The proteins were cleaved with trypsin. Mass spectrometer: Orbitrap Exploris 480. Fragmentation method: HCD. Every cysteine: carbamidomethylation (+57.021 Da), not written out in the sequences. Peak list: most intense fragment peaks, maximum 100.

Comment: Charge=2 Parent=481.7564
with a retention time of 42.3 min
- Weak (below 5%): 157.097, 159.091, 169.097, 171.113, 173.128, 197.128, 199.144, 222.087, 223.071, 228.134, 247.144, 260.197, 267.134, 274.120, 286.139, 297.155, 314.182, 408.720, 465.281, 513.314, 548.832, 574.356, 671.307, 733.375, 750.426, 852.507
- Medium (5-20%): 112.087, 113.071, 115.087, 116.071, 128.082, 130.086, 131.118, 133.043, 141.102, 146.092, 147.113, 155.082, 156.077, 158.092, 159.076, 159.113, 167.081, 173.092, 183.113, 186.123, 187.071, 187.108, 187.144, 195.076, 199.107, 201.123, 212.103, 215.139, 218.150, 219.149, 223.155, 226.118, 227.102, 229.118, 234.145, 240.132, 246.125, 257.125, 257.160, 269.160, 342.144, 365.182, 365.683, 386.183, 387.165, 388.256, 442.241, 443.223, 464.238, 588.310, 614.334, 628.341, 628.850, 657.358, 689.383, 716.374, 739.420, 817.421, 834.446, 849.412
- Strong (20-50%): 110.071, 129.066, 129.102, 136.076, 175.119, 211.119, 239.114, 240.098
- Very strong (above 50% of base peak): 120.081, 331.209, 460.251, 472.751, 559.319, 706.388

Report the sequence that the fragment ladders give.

Precursor (2+) at m/z 481.7564: neutral mass 961.498 Da.

With water plus a proton (19.018) as the starting point, the y ladder from the C-terminus reads:
y1 175.119: +156.101 = R
y(n) 331.209: +156.090 = tentatively R, or G + V, order unknown
y(n) 460.251: +129.042 = E
y(n) 559.319: +99.068 = V
y(n) 706.388: +147.069 = F
y(n) 834.446: +128.058 = Q
From the last y ion up to MH+: 128.06 = Q

Together the steps give QQFVE{156.090}R, with each open stretch written as its mass.

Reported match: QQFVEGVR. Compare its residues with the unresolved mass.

Gap 156.090 -> GV (156.090)
Total: 961.498 Da calculated, 961.498 Da from the precursor.

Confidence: 0.99
Interpreted peaks: {"175.119": "y1", "331.209": "y3", "460.251": "y4", "559.319": "y5", "706.388": "y6", "834.446": "y7", "257.125": "b2", "158.092": "y1-NH3", "257.160": "y2-NH3", "314.182": "y3-NH3", "442.241": "y4-H2O", "443.223": "y4-NH3", "817.421": "y7-NH3", "408.720": "y7-H2O(2+)", "239.114": "b2-H2O", "240.098": "b2-NH3", "386.183": "b3-H2O", "387.165": "b3-NH3", "472.751": "precursor-H2O(2+)", "129.102": "GV-CO internal", "157.097": "GV internal", "159.076": "EG-CO internal", "187.071": "EG internal", "201.123": "VE-CO internal", "219.149": "FV-CO internal", "229.118": "VE internal", "247.144": "FV internal", "286.139": "VEG internal", "112.087": "imm R-NH3", "120.081": "imm F"}